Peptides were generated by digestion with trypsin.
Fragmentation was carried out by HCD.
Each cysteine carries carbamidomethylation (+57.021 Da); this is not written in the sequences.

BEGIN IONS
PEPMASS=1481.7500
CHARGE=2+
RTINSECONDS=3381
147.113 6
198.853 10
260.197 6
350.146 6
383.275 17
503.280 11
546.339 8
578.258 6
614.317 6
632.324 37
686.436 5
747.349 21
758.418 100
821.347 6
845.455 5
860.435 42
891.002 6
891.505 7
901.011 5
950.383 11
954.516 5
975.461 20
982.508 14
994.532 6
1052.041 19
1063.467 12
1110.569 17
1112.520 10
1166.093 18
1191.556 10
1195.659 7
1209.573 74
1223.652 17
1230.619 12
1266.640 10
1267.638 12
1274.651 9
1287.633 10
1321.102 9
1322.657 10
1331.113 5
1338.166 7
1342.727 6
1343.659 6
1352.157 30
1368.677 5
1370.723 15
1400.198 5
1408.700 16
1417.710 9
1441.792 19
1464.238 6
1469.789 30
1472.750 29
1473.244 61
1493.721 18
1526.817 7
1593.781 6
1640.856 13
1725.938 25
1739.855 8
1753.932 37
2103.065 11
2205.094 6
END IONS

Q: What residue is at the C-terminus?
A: K = lysine.

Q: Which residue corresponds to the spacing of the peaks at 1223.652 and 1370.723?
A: The gap amounts to 147.071; the matching residue is phenylalanine (F) at residue mass 147.068.

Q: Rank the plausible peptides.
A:
- IIRYPDSHQLFVGNLPHDIDENELK, confident

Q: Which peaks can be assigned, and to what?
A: 147.113 -> y1, 260.197 -> y2, 350.146 -> internal-PHD, 383.275 -> b3, 503.280 -> y4, 546.339 -> b4, 578.258 -> internal-PHDID, 614.317 -> y5-H2O, 632.324 -> y5, 747.349 -> y6, 758.418 -> b6, 845.455 -> b7, 860.435 -> y7, 954.516 -> a8, 975.461 -> y8, 982.508 -> b8, 994.532 -> b17^2, 1052.041 -> b18^2, 1110.569 -> b9, 1112.520 -> y9, 1166.093 -> b20^2, 1191.556 -> y10-H2O, 1195.659 -> a10, 1209.573 -> y10, 1223.652 -> b10, 1230.619 -> b21^2, 1287.633 -> b22^2, 1322.657 -> y11, 1342.727 -> a11, 1343.659 -> b23-NH3^2, 1352.157 -> b23^2, 1368.677 -> y23^2, 1370.723 -> b11, 1400.198 -> b24-NH3^2, 1408.700 -> b24^2, 1441.792 -> a12, 1469.789 -> b12, 1472.750 -> p-H2O^2, 1473.244 -> p-NH3^2, 1493.721 -> y13, 1526.817 -> b13, 1640.856 -> b14, 1725.938 -> a15, 1739.855 -> y15, 1753.932 -> b15, 2103.065 -> b18, 2205.094 -> y19